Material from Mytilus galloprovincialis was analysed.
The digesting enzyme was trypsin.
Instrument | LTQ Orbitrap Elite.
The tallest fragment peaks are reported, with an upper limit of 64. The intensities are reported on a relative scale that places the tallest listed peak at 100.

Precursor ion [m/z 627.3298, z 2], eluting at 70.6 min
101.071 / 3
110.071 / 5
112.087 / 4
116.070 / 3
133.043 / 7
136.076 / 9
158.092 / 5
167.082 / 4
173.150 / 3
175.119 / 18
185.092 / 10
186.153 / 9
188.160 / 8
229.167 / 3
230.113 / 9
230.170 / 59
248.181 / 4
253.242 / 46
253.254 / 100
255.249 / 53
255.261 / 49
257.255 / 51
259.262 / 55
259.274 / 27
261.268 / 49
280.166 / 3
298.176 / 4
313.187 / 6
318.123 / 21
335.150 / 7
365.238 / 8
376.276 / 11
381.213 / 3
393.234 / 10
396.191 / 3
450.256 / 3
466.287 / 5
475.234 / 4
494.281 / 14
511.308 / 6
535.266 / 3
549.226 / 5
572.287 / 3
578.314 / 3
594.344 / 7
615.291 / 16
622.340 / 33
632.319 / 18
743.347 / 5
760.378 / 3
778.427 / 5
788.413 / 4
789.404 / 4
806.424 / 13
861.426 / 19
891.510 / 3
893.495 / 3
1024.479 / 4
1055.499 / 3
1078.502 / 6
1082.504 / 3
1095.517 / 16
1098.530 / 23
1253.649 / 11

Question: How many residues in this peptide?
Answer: It has 8 residues.

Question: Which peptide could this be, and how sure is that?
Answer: {"[+229.1629]-YTQPSIC[+57.0215]R": "99%"}

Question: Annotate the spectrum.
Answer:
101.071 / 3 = Imm-Q
110.071 / 5 = unknown
112.087 / 4 = Imm-R-17
116.070 / 3 = unknown
133.043 / 7 = Imm-C(cam)
136.076 / 9 = Imm-Y
158.092 / 5 = y1-17
167.082 / 4 = unknown
173.150 / 3 = unknown
175.119 / 18 = y1
185.092 / 10 = unknown
186.153 / 9 = unknown
188.160 / 8 = unknown
229.167 / 3 = unknown
230.113 / 9 = unknown
230.170 / 59 = tag ion
248.181 / 4 = unknown
253.242 / 46 = unknown
253.254 / 100 = unknown
255.249 / 53 = unknown
255.261 / 49 = unknown
257.255 / 51 = unknown
259.262 / 55 = unknown
259.274 / 27 = unknown
261.268 / 49 = unknown
280.166 / 3 = internal PSI-18
298.176 / 4 = internal PSI
313.187 / 6 = unknown
318.123 / 21 = y2-17
335.150 / 7 = y2
365.238 / 8 = a1
376.276 / 11 = unknown
381.213 / 3 = unknown
393.234 / 10 = b1
396.191 / 3 = unknown
450.256 / 3 = unknown
466.287 / 5 = a2
475.234 / 4 = unknown
494.281 / 14 = b2
511.308 / 6 = unknown
535.266 / 3 = y4
549.226 / 5 = unknown
572.287 / 3 = unknown
578.314 / 3 = unknown
594.344 / 7 = a3
615.291 / 16 = y5-17
622.340 / 33 = b3
632.319 / 18 = y5
743.347 / 5 = y6-17
760.378 / 3 = y6
778.427 / 5 = a5
788.413 / 4 = b5-18
789.404 / 4 = b5-17
806.424 / 13 = b5
861.426 / 19 = y7
891.510 / 3 = unknown
893.495 / 3 = unknown
1024.479 / 4 = unknown
1055.499 / 3 = unknown
1078.502 / 6 = unknown
1082.504 / 3 = unknown
1095.517 / 16 = unknown
1098.530 / 23 = unknown
1253.649 / 11 = parent

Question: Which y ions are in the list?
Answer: y1, y2, y4, y5, y6 and y7.

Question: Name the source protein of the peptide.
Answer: DNA replication licensing factor MCM6 (MGAL_10B011533, A0A8B6CMK8), residues 168 to 175.

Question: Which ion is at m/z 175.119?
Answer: m/z 175.119 is labelled y1, which refers to the last residue (R), charge 1+.

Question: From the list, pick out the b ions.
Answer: b1, b2, b3 and b5.